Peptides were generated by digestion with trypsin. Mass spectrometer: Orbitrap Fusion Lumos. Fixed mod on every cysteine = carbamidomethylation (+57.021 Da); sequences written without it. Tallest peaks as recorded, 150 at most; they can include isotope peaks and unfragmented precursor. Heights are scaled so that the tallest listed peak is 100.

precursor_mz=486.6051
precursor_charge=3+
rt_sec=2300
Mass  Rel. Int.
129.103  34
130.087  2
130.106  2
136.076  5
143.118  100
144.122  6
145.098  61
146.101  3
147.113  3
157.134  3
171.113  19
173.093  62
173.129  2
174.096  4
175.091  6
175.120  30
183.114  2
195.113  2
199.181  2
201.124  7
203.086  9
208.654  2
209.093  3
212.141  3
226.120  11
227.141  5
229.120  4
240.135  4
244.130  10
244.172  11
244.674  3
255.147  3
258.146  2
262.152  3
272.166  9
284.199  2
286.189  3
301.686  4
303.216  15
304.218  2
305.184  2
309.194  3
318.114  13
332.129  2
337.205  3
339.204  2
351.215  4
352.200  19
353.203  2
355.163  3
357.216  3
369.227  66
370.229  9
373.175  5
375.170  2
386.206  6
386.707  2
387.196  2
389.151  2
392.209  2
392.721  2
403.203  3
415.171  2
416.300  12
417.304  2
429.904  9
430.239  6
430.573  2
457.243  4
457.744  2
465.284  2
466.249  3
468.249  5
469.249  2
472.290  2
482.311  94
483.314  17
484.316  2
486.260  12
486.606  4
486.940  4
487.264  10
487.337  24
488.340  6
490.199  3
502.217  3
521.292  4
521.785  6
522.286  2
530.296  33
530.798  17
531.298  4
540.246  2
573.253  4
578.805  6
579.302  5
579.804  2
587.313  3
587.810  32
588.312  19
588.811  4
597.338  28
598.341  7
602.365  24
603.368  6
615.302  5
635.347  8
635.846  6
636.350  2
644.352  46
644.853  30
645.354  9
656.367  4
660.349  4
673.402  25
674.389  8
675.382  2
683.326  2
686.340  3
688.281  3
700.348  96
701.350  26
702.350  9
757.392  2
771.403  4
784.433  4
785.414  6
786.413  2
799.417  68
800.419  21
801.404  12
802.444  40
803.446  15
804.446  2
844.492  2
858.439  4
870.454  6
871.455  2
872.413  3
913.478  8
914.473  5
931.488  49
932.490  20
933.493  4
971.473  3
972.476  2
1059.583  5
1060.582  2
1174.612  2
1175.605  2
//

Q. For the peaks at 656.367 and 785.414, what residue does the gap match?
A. The residue matching the gap of 129.047 is glutamate (E), residue mass 129.043.

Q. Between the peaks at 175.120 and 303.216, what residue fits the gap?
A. Spacing 128.096 -> lysine (K), residue mass 128.095.

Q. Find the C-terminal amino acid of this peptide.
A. Arginine (R)

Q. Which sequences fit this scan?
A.
1) GILDKEEADAIKR - 99%

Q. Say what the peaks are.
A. 143.118 a2, 144.122 a2 isotope, 171.113 b2, 175.120 y1, 201.124 internal LD-CO, 208.654 y3^2+, 229.120 internal LD, 240.135 internal KE-H2O, 244.130 internal DK, 244.172 y4^2+, 244.674 y4^2+ isotope, 258.146 internal KE, 284.199 b3, 286.189 y2-NH3, 301.686 y5^2+, 303.216 y2, 304.218 y2 isotope, 337.205 y6^2+, 355.163 internal DKE-H2O, 357.216 internal LDK, 373.175 internal DKE, 392.209 y10^3+, 392.721 y7-H2O^2+, 416.300 y3, 417.304 y3 isotope, 429.904 y11^3+, 430.239 y11^3+ isotope, 430.573 y11^3+ 2nd isotope, 457.243 y8-H2O^2+, 457.744 y8-H2O^2+ isotope, 466.249 y8^2+, 486.260 internal LDKE, 486.606 p^3+, 486.940 p^3+ isotope, 502.217 internal DKEE, 521.292 y9-H2O^2+, 521.785 y9-NH3^2+, 522.286 y9-NH3^2+ isotope, 530.296 y9^2+, 530.798 y9^2+ isotope, 531.298 y9^2+ 2nd isotope, 578.805 y10-H2O^2+, 579.302 y10-H2O^2+ isotope, 579.804 y10-H2O^2+ 2nd isotope, 587.810 y10^2+, 588.312 y10^2+ isotope, 588.811 y10^2+ 2nd isotope, 602.365 y5, 603.368 y5 isotope, 635.347 y11-H2O^2+, 635.846 y11-H2O^2+ isotope, 636.350 y11-H2O^2+ 2nd isotope, 644.352 y11^2+, 644.853 y11^2+ isotope, 645.354 y11^2+ 2nd isotope, 656.367 b6, 673.402 y6, 784.433 y7-H2O, 785.414 b7, 786.413 b7 isotope, 802.444 y7, 803.446 y7 isotope, 804.446 y7 2nd isotope, 913.478 y8-H2O, 914.473 y8-H2O isotope, 931.488 y8, 932.490 y8 isotope, 933.493 y8 2nd isotope, 971.473 b9, 972.476 b9 isotope, 1059.583 y9, 1060.582 y9 isotope, 1174.612 y10, 1175.605 y10 isotope